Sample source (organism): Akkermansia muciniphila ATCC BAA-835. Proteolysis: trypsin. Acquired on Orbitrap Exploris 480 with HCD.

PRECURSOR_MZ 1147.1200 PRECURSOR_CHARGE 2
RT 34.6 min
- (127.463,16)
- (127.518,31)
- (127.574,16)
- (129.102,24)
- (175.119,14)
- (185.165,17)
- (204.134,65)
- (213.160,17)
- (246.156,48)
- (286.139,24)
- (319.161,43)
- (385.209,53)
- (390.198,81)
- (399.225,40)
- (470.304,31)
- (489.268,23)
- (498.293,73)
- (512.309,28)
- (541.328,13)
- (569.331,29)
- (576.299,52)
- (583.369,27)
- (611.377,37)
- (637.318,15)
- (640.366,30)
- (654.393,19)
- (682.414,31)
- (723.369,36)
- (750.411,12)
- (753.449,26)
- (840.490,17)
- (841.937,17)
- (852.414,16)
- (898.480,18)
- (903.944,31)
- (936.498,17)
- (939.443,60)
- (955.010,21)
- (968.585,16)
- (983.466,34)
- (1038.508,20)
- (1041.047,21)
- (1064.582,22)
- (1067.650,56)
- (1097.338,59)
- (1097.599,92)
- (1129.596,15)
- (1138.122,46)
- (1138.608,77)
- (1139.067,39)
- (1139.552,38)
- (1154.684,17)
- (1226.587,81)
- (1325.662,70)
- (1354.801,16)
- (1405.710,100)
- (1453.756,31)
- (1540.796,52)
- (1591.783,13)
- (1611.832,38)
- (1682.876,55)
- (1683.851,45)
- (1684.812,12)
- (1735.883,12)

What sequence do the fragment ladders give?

The neutral mass calculated from the precursor m/z 1147.1200 and charge 2+ is 2292.225 Da.

Reading from the C-terminal end, the y series starts at water plus a proton (19.018):
y2 204.134: +185.116 = maybe G + K; order not shown
y3 319.161: +115.027 = D
y4 390.198: +71.037 = A
y5 489.268: +99.070 = V
y6 576.299: +87.031 = S
y7 723.369: +147.070 = F
y8 852.414: +129.045 = E
y9 939.443: +87.029 = S
y10 1038.508: +99.065 = V
y11 1139.552: +101.044 = T
y12 1226.587: +87.035 = S
y13 1325.662: +99.075 = V
y14 1453.756: +128.094 = K
y15 1540.796: +87.040 = S
y16 1611.832: +71.036 = A
y17 1682.876: +71.044 = A
Whole peptide (MH+) minus the last y ion: 610.36 = a gap of unknown composition

The b ladder begins at 1.007 (a proton) and is read from the N-terminus:
b2 213.160: +212.153 = maybe L/I + V; order not shown
b4 385.209: +172.049 = maybe D + G; order not shown
b5 498.293: +113.084 = L/I
b6 611.377: +113.084 = L/I
b7 682.414: +71.037 = A
b8 753.449: +71.035 = A
b9 840.490: +87.041 = S
b10 968.585: +128.095 = K
b11 1067.650: +99.065 = V
b12 1154.684: +87.034 = S
b14 1354.801: +200.117 = maybe L/I + S, or T + V; order not shown

Combined: [gap 212.153][gap 172.049]LLAASKVSTVSEFSVAD[gap 185.116]. These steps give only the mass of each gap. I and L are not distinguished.

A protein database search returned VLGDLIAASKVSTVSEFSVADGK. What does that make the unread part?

VL weighs 212.152, for the gap of 212.153.
GD weighs 172.048, for the gap of 172.049.
GK weighs 185.116, for the gap of 185.116.
The peptide's calculated mass is 2292.221 Da.

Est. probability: 0.99
Marked peaks: 129.102 y1-H2O | 185.165 a2 | 204.134 y2 | 213.160 b2 | 286.139 LGD internal | 319.161 y3 | 385.209 b4 | 390.198 y4 | 399.225 LGDL internal | 489.268 y5 | 498.293 b5 | 569.331 b12-NH3^2 | 576.299 y6 | 611.377 b6 | 682.414 b7 | 723.369 y7 | 753.449 b8 | 840.490 b9 | 841.937 y17^2 | 852.414 y8 | 898.480 y18^2 | 939.443 y9 | 955.010 y19^2 | 968.585 b10 | 1038.508 y10 | 1041.047 y21^2 | 1067.650 b11 | 1097.599 y22^2 | 1138.122 prec-H2O^2 | 1138.608 prec-NH3^2 | 1139.552 y11 | 1154.684 b12 | 1226.587 y12 | 1325.662 y13 | 1354.801 b14 | 1453.756 y14 | 1540.796 y15 | 1611.832 y16 | 1682.876 y17